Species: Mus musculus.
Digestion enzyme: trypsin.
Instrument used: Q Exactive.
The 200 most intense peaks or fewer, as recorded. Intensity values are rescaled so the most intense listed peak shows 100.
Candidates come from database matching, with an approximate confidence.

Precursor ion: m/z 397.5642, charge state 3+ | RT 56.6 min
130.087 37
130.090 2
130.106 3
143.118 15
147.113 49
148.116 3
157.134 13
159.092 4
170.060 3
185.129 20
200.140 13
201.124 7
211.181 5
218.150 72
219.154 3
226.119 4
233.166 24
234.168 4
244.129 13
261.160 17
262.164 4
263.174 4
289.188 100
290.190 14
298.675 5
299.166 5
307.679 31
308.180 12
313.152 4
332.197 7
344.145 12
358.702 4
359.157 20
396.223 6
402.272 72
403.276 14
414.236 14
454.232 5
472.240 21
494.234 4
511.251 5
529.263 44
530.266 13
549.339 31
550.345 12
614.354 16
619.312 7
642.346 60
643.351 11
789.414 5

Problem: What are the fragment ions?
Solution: 147.113 is y1 +K, 218.150 is y2 +A, 289.188 is y3 +A, 402.272 is y4 +L, 549.339 is y5 +F, 414.236 is b4, 529.263 is b5 +D, 642.346 is b6 +L, 789.414 is b7 +F, 130.087 is y1-NH3, 200.140 is y2-H2O, 201.124 is y2-NH3, 511.251 is b5-H2O, 143.118 is a2, 614.354 is a6, 157.134 is int(LA-CO), 185.129 is int(LA), 233.166 is int(LF-CO), 244.129 is int(KD), 261.160 is int(LF), 332.197 is int(FLA), 344.145 is int(DDL), 359.157 is int(KDD), 472.240 is int(LKDD), 148.116 is y1 13C, 219.154 is y2 13C, 234.168 is int(LF-CO) 13C, 262.164 is int(LF) 13C, 290.190 is y3 13C, 403.276 is y4 13C, 530.266 is b5 13C, 550.345 is y5 13C, 643.351 is b6 13C

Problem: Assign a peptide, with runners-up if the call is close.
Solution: GLKDDLFLAAK
Certainty: 99%

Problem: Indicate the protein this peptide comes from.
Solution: Histone-lysine N-methyltransferase Smyd1 (Smyd1, P97443), residues 282 to 292.

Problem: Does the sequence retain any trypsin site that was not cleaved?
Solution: Count: 1. Location: after K3.